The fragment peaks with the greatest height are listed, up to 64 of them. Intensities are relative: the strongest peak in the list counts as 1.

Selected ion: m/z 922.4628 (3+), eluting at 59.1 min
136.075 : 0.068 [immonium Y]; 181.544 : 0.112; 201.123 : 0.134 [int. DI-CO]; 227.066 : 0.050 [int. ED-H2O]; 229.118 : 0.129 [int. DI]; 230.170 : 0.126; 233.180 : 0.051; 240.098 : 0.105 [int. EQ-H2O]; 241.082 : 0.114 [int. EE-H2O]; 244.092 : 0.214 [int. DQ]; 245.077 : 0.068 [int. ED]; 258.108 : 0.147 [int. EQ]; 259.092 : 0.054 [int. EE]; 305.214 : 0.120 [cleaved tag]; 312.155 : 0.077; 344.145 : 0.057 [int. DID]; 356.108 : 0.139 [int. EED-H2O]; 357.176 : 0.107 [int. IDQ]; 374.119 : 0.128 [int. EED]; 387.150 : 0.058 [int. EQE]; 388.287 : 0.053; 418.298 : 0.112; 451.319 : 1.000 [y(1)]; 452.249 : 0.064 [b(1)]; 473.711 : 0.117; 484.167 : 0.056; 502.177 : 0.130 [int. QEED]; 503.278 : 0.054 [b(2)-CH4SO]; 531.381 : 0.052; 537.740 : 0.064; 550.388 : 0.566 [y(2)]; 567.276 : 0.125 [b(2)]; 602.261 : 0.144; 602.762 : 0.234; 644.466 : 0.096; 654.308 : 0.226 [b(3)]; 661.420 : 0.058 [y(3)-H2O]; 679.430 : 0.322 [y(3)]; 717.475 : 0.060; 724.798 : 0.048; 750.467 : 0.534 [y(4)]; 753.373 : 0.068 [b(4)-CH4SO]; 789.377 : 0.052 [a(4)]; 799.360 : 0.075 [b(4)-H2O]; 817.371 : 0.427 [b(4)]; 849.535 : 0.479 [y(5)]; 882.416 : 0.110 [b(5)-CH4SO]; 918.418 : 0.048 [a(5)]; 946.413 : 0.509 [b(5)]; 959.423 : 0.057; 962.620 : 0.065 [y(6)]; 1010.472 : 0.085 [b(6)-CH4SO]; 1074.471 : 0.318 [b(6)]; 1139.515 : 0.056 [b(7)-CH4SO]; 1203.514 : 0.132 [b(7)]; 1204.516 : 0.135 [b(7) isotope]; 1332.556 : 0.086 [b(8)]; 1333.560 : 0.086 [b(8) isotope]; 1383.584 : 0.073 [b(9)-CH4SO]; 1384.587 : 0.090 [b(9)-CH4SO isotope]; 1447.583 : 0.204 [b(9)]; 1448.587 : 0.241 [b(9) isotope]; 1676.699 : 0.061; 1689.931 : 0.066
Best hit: (tmtpro)-M(ox)DSYEQEEDIDQIVAEVK(tmtpro) (confidence 99%)
Modifications: a TMTpro tag on the N-terminus, oxidation on M1 and a TMTpro tag on K18; Formula: C106[13C]14H191N23[15N]4O44S; Monoisotopic mass: 2764.3610 Da; Cleavages seen: 15 of 17; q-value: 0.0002; Protein: Amyloid-beta A4 precursor protein-binding family A member 1 (Apba1, B2RUJ5); Organism: Mus musculus; Measured neutral mass: 2764.367 Da; Residues whose order the peaks leave open: I10-Q12

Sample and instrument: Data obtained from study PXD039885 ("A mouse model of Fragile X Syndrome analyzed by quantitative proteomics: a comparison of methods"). Sample species: Mus musculus. Sample conditions: material: cerebellum; tmt mix: wild type and Fmr1 knockout. Enzymatic digestion was performed using trypsin. Fragmentation was carried out by HCD, with Orbitrap Eclipse as the instrument.